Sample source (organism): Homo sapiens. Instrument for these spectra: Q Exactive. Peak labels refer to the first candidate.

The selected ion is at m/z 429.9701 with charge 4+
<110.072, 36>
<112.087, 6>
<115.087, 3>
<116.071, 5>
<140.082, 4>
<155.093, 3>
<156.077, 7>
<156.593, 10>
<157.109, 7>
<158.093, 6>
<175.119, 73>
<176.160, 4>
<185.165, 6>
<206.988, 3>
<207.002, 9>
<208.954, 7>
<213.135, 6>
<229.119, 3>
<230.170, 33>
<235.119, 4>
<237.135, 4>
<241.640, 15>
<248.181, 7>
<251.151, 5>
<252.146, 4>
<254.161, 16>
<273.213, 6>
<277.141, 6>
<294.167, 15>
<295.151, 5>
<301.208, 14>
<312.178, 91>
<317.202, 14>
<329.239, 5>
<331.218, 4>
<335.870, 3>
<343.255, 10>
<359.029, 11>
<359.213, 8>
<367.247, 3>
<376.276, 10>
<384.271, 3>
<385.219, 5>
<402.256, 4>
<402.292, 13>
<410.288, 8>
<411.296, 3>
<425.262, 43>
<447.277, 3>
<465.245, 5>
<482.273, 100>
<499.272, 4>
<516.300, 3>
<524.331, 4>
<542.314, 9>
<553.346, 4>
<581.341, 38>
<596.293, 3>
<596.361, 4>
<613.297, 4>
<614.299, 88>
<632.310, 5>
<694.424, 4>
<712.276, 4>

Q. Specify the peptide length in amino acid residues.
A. Residue count: 12.

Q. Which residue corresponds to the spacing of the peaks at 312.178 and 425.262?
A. The interval measures 113.084 and matches leucine or isoleucine (L/I), residue mass 113.084.

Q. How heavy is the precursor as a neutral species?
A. Take the m/z, subtract 1.00728, multiply what remains by 4, and you get 1715.851 Da.

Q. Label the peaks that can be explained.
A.
175.119	y1+ +R
312.178	y2+ +H
156.593	y2++
425.262	y3+ +L
213.135	y3++
524.331	y4+ +V
335.870	y8+++
301.208	b1+ +(tmt)-A
712.276	b4+ +ES(ph)D
157.109	y1-H2O+
158.093	y1-NH3+
294.167	y2-H2O+
295.151	y2-NH3+
499.272	b3-H3PO4+
614.299	b4-H3PO4+
273.213	a1+
402.256	a2+
229.119	int LD
251.151	int LH
254.161	int PR
367.247	int PRL
385.219	int RLD
465.245	int DVLH
482.273	int DPRL
581.341	int PRLDV
694.424	int PRLDVL
110.072	Imm-H
112.087	Imm-R-NH3
230.170	cleaved tag

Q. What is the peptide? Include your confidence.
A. (tmt)-AES(ph)DPRLDVLHR (near certain, 99%)

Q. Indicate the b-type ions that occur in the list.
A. b1 and b4.